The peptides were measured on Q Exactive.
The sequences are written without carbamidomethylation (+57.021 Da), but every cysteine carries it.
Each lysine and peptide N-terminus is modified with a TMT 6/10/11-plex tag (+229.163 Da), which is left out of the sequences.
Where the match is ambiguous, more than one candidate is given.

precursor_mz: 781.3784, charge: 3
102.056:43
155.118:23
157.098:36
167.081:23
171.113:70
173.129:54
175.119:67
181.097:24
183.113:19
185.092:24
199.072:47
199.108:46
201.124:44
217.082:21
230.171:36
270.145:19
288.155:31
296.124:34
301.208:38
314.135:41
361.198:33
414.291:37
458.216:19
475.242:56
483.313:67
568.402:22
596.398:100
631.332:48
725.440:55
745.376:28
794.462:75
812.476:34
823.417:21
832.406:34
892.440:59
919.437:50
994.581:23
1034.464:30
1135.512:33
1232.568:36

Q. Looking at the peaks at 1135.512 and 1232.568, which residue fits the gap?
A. The step is 97.056; proline (P) has residue mass 97.053 and matches it.

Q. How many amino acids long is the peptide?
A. Residue count: 19.

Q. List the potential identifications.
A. ALS[+79.9663]IESLSPTDSSNGVNWR [very strong, 99%]

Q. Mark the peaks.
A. 175.119 is y1 +R, 361.198 is y2 +W, 475.242 is y3 +N, 631.332 is y5 +GV, 745.376 is y6 +N, 832.406 is y7 +S, 919.437 is y8 +S, 1034.464 is y9 +D, 1135.512 is y10 +T, 1232.568 is y11 +P, 301.208 is b1 +A, 414.291 is b2 +L, 823.417 is b5 +S[+79.9663]IE, 458.216 is y3-NH3, 483.313 is b3-H3PO4, 596.398 is b4-H3PO4, 725.440 is b5-H3PO4, 812.476 is b6-H3PO4, 892.440 is b6-H2O, 157.098 is internal GV, 167.081 is internal SP-H2O, 171.113 is internal PT-CO, 173.129 is internal SL-CO, 181.097 is internal PT-H2O, 183.113 is internal SL-H2O, 185.092 is internal SP, 199.072 is internal ES-H2O, 199.108 is internal PT, 201.124 is internal SL, 217.082 is internal ES, 270.145 is internal SLS-H2O, 288.155 is internal SLS, 296.124 is internal PTD-H2O, 314.135 is internal PTD, 102.056 is imm E, 230.171 is tag ion

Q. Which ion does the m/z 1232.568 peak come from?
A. The annotation at m/z 1232.568 is y11, which stands for the last 11 residues (PTDSSNGVNWR), charge 1+.

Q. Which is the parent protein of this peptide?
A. StAR-related lipid transfer protein 13 (STARD13, Q9Y3M8), residues 409 to 427.